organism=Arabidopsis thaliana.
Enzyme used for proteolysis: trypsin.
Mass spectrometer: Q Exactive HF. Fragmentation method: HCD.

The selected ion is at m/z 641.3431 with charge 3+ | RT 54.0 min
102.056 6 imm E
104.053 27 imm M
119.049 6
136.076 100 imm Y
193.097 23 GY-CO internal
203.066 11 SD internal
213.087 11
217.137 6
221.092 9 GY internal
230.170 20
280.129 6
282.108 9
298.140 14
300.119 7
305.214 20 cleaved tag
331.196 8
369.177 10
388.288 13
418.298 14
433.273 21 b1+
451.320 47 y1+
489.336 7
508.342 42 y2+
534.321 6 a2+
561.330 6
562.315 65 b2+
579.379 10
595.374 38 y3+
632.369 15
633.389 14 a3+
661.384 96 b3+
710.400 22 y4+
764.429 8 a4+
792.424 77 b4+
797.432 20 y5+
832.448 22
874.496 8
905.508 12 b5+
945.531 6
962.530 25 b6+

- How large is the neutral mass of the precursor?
  Take the m/z, subtract 1.00728, multiply what remains by 3, and you get 1921.007 Da.

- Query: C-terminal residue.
  It is lysine (K).

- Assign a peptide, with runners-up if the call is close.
  (tmtpro)-QEVMIGYSDSGK(tmtpro)
Confidence: very high

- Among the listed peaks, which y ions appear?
  y1, y2, y3, y4 and y5.

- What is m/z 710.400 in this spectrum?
  That peak, m/z 710.400, is y4+: the last 4 residues (DSGK), charge 1+.

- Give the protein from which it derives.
  Phosphoenolpyruvate carboxylase 2 (PPC2, Q5GM68), residues 588 to 599; it is shared, with other genes numbering 7.